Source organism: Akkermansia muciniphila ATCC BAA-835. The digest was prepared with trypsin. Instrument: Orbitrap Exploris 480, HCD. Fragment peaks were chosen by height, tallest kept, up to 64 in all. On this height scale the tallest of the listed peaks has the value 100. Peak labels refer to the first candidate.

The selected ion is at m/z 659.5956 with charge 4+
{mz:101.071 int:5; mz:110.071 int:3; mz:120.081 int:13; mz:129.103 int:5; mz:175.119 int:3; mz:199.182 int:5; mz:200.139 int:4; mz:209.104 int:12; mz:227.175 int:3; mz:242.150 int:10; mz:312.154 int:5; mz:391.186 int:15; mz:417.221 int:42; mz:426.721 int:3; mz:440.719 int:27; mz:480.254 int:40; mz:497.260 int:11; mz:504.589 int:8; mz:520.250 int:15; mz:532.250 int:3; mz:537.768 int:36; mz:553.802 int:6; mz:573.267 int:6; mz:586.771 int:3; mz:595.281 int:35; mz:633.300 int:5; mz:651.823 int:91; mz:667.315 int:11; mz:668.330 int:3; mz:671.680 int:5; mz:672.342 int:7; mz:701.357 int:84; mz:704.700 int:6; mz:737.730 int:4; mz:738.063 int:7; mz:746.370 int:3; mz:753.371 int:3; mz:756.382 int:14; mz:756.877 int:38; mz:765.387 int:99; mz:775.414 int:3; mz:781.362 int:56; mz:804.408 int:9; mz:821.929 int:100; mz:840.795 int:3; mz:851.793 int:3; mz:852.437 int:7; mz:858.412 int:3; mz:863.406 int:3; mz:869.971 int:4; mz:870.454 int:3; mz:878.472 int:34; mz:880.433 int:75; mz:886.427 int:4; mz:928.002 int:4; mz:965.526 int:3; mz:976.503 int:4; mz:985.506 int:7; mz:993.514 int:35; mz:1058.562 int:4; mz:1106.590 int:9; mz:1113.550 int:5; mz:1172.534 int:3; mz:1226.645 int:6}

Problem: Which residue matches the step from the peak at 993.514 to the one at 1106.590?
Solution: The gap amounts to 113.076; the matching residue is leucine or isoleucine (L/I) at residue mass 113.084.

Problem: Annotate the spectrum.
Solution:
175.119,y1
417.221,y4
532.250,y5
633.300,y6
480.254,y9^2+
537.768,y10^2+
595.281,y11^2+
651.823,y12^2+
701.357,y13^2+
765.387,y14^2+
821.929,y15^2+
878.472,y16^2+
928.002,y17^2+
1058.562,y19^2+
209.104,b2
520.250,b5
667.315,b6
781.362,b7
391.186,b7^2+
880.433,b8
440.719,b8^2+
993.514,b9
497.260,b9^2+
1106.590,b10
553.802,b10^2+
1172.534,y11-NH3
586.771,y11-NH3^2+
756.382,y14-H2O^2+
756.877,y14-NH3^2+
863.406,b8-NH3
753.371,a7
852.437,a8
965.526,a9
199.182,int(LL-CO)
227.175,int(LL)
242.150,int(LQ)
312.154,int(PDV)
573.267,int(PDVFN)
101.071,immonium Q
110.071,immonium H
120.081,immonium F

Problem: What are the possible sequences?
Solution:
* AHPDVFNVLLQVLDDGRITDGQGR (99%)

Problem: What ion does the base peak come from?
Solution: That peak, m/z 821.929, is y15^2+: the last 15 residues (LQVLDDGRITDGQGR), charge 2+.